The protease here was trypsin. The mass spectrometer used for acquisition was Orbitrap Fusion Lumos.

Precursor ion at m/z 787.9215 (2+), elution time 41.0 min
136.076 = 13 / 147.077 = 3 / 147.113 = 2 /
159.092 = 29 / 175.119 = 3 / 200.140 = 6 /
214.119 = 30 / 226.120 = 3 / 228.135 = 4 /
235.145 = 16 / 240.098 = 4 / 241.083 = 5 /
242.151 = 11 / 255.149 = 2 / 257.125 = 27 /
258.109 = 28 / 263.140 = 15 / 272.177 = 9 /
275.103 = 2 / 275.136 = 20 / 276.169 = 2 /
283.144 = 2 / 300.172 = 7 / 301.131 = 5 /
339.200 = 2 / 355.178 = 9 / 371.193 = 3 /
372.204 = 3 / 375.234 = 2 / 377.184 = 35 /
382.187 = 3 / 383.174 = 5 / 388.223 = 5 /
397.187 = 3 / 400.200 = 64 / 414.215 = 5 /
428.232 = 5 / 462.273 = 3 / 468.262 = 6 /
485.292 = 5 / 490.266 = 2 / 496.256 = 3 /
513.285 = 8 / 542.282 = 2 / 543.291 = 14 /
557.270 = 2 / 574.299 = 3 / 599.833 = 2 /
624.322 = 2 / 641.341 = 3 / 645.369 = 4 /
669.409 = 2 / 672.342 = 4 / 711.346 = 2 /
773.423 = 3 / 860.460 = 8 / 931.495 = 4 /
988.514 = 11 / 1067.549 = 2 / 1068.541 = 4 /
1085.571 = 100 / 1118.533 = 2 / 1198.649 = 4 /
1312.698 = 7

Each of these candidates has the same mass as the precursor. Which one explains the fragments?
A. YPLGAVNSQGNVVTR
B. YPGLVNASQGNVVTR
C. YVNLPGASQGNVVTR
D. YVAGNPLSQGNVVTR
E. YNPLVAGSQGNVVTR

Choice C, YVNLPGASQGNVVTR.

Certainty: 99%
What each peak is: immonium Y 136.076 | y1 175.119 | int(NL-CO) 200.140 | int(VN) 214.119 | int(PGA) 226.120 | int(NL) 228.135 | a2 235.145 | b2 263.140 | y2 276.169 | int(LPGA) 339.200 | y3 375.234 | b3 377.184 | a4 462.273 | b4 490.266 | y11(2+) 543.291 | y12(2+) 599.833 | y6 645.369 | y7 773.423 | y8 860.460 | y9 931.495 | y10 988.514 | y11-H2O 1067.549 | y11-NH3 1068.541 | y11 1085.571 | y12 1198.649 | y13 1312.698